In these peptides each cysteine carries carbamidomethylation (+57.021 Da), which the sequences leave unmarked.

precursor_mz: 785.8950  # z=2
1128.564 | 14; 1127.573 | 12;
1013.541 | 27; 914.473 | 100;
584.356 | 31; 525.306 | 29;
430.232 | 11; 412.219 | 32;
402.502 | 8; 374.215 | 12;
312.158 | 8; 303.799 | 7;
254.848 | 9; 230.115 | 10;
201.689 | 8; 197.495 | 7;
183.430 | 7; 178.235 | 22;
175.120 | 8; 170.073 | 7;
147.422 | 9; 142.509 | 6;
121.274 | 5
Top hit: DTLNNVESNPIAQR, probability 0.90
Calculated monoisotopic mass: 1569.7747 Da; Error: +0.5 ppm; Protein match: Remodeling and spacing factor 1-like (LOC113497447, A0A7E5VXF6); Protein positions: 685-698; Residues the ladder does not order: D1-N4, E7-N9, P10-I11, A12-Q13
Fragment assignments: y1 (175.120); b3-H2O (312.158); y3 (374.215); int SNPI (412.219); y5 (584.356); y8 (914.473); y9 (1013.541); y10 (1127.573)

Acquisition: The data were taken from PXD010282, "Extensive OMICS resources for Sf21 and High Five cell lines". The study covers Spodoptera frugiperda and Trichoplusia ni. Experimental condition: strain: High Five; material: cells; extract: tryptic peptides, high pH reversed-phase prefractionated; method: MaxQuant Andromeda peak list, HCD FTMS. Proteolytic enzyme: trypsin. Multiply charged fragments may be listed at their singly charged m/z, since the data were charge-deconvoluted.